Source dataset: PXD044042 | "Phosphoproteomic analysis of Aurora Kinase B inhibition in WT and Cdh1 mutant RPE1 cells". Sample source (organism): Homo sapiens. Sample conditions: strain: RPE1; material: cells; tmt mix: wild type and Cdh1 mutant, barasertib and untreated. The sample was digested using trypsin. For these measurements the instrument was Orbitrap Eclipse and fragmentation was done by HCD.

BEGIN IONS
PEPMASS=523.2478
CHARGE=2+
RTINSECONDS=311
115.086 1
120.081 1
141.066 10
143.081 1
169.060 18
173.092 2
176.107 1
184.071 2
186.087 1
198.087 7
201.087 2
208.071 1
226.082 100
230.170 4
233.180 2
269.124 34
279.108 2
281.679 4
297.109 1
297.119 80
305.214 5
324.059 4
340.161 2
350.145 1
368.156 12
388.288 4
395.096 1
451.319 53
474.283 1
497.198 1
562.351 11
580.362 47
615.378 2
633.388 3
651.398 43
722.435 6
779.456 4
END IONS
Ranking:
* (+42.01)-S(+79.97)GGAAEK(+304.21) [0.99]
Modifications: acetylation on the N-terminus, phosphorylation on S1 and a TMTpro tag on K7
Theoretical neutral mass: 1044.4813 Da
Backbone bonds with an ion: 5 of 6
Protein match: Serine/threonine-protein kinase WNK1 (WNK1, Q9H4A3)
Protein positions: 2-8
Peak labels:
  115.086 int(AA-28)
  143.081 int(AA)
  169.060 b2-98
  173.092 int(AE-28)
  186.087 int(GGA)
  201.087 int(AE)
  226.082 b3-98
  297.119 b4-98
  305.214 cleaved tag
  324.059 b3
  368.156 b5-98
  395.096 b4
  451.319 y1
  497.198 b6-98
  562.351 y2-18
  580.362 y2
  633.388 y3-18
  651.398 y3
  722.435 y4
  779.456 y5